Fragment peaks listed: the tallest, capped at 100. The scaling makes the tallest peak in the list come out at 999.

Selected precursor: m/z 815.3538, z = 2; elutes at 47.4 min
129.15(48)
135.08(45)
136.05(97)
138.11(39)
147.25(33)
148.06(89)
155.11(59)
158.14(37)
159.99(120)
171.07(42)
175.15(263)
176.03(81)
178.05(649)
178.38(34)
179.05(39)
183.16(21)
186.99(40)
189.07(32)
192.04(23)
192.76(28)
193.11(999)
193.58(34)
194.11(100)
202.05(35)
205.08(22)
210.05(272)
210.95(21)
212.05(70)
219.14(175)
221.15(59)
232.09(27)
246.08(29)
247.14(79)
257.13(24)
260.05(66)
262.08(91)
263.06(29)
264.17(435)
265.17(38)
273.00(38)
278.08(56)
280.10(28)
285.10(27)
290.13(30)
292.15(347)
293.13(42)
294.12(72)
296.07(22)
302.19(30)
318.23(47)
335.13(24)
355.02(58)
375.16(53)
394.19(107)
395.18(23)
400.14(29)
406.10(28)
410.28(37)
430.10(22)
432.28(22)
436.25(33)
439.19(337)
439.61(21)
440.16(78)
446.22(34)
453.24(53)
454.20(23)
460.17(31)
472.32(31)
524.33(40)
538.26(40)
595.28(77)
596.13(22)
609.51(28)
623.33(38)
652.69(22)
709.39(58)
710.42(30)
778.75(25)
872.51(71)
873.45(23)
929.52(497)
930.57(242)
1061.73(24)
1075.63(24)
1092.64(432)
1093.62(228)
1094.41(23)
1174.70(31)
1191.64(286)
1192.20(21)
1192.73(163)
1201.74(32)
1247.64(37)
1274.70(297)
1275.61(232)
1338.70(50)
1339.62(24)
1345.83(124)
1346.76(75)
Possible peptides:
1. (+57.02)-YAM(+15.99)VYGYNAAYDR - probable, 90%
Modified residues: carbamidomethylation on the N-terminus and oxidation on M3
Error: +0.1 ppm
Share of listed intensity explained: 51%
Backbone bonds with an ion: 12 of 12
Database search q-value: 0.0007
Order taken from the database: none
Assignments: 136.05 [imm Y], 158.14 [y1-NH3], 175.15 [y1], 193.11 [a1], 221.15 [b1], 264.17 [a2], 290.13 [y2], 292.15 [b2], 436.25 [y3-NH3], 439.19 [b3], 453.24 [y3], 524.33 [y4], 538.26 [b4], 595.28 [y5], 596.13 [y5 13C], 709.39 [y6], 710.42 [y6 13C], 872.51 [y7], 873.45 [y7 13C], 929.52 [y8], 930.57 [y8 13C], 1092.64 [y9], 1093.62 [y9 13C], 1191.64 [y10], 1338.70 [y11], 1339.62 [y11 13C]

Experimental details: Peptides were produced with trypsin as the protease. Fragmentation used: HCD. Expect fragment mass errors of up to 0.5 m/z.